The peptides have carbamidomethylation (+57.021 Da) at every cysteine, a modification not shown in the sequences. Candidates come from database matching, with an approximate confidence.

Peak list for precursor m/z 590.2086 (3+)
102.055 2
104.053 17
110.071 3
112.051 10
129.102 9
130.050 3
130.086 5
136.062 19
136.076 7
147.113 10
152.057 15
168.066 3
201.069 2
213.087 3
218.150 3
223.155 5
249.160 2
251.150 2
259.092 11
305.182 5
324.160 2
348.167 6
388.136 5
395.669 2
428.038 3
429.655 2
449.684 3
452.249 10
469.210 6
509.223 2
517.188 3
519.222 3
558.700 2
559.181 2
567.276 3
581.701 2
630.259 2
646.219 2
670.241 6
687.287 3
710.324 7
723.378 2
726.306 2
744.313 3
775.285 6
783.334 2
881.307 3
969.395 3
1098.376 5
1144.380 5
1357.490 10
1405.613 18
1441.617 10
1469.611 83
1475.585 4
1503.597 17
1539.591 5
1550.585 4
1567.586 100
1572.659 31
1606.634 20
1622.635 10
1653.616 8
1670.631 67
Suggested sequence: MS[+79.9663]LHSHDS[+79.9663]M[+15.9949]DFSAK
ID confidence: 65%
Not ruled out: MSLHS[+79.9663]HDS[+79.9663]M[+15.9949]DFSAK [25%]
Localization is not certain.
Ion assignments under the best match:
102.055 2 unknown
104.053 17 Imm-M
110.071 3 Imm-H
112.051 10 unknown
129.102 9 y1-H2O
130.050 3 unknown
130.086 5 y1-NH3
136.062 19 unknown
136.076 7 unknown
147.113 10 y1
152.057 15 unknown
168.066 3 unknown
201.069 2 b2-H3PO4
213.087 3 unknown
218.150 3 y2
223.155 5 unknown
249.160 2 unknown
251.150 2 unknown
259.092 11 unknown
305.182 5 y3
324.160 2 unknown
348.167 6 unknown
388.136 5 unknown
395.669 2 b7-H3PO4 2+
428.038 3 unknown
429.655 2 unknown
449.684 3 y8-H3PO4 2+
452.249 10 y4
469.210 6 unknown
509.223 2 unknown
517.188 3 unknown
519.222 3 unknown
558.700 2 unknown
559.181 2 unknown
567.276 3 y5
581.701 2 unknown
630.259 2 y11-H3PO4 2+
646.219 2 unknown
670.241 6 y11-H2O 2+
687.287 3 unknown
710.324 7 unknown
723.378 2 unknown
726.306 2 unknown
744.313 3 unknown
775.285 6 unknown
783.334 2 y7-H3PO4
881.307 3 y7
969.395 3 unknown
1098.376 5 unknown
1144.380 5 unknown
1357.490 10 y11
1405.613 18 unknown
1441.617 10 unknown
1469.611 83 unknown
1475.585 4 unknown
1503.597 17 unknown
1539.591 5 y13-H3PO4
1550.585 4 unknown
1567.586 100 unknown
1572.659 31 unknown
1606.634 20 unknown
1622.635 10 unknown
1653.616 8 unknown
1670.631 67 unknown

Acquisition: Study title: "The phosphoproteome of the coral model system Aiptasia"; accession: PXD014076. The sample under study is from Exaiptasia diaphana. The sample: material: whole anemones; extract: TiO2 phosphopeptide enrichment after high pH fractionation. The digesting enzyme was trypsin. Processing: isotope clusters collapsed and converted to charge 1; other peaks left as measured.